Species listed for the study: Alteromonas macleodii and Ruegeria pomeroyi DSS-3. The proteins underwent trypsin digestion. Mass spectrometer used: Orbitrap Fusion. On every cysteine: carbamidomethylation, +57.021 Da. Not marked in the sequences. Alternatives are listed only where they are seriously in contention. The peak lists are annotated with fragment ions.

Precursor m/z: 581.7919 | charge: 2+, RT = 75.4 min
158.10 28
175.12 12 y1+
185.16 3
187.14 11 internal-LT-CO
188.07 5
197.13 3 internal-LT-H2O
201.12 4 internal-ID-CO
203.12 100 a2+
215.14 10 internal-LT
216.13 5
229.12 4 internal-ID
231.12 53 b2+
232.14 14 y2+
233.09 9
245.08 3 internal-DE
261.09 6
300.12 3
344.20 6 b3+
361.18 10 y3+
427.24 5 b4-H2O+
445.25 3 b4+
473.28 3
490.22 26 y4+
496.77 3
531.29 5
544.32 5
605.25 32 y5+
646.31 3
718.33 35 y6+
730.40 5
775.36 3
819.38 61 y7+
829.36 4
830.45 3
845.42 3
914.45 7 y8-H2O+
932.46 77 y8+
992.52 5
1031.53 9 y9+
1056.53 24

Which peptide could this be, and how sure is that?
{"MVLTIDEEGR": "99%"}